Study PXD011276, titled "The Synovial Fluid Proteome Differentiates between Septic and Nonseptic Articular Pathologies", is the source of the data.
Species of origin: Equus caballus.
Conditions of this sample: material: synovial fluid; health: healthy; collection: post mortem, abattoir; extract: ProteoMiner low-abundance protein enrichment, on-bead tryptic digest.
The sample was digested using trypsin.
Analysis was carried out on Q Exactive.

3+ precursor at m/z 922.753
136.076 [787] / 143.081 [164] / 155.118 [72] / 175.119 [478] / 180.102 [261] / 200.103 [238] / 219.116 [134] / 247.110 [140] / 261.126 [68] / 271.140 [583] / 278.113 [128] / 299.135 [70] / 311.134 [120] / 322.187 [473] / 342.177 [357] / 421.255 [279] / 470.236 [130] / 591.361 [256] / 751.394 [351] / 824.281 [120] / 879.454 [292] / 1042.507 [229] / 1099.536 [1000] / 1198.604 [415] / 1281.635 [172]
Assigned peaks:
y_1+ +R: 175.119
y_2+ +F: 322.187
y_3+ +V: 421.255
y_5+ +GL: 591.361
y_6+ +C[+57.0215]: 751.394
y_7+ +Q: 879.454
y_8+ +Y: 1042.507
y_9+ +G: 1099.536
y_10+ +V: 1198.604
b_2+ +AA: 143.081
b_3+ +Q: 271.140
b_4+ +A: 342.177
b_5+ +Q: 470.236
y_11-CH4SO+: 1281.635
internal AQ: 200.103
internal M[+15.9949]V-CO: 219.116
internal M[+15.9949]V: 247.110
internal LM[+15.9949]: 261.126
internal YN: 278.113
Imm-Y: 136.076
Ranked matches: {"AAQAQGQSC[+57.0215]EYNLM[+15.9949]VGYQC[+57.0215]GLVFR": "99%"}
Elemental formula: C117H180N34O38S3 | Monoisotopic mass: 2765.2360 Da | Protein: Fibulin-1 (FBLN1, A0A3Q2GXX5) | Species: Equus caballus | Precursor neutral mass: 2765.237 Da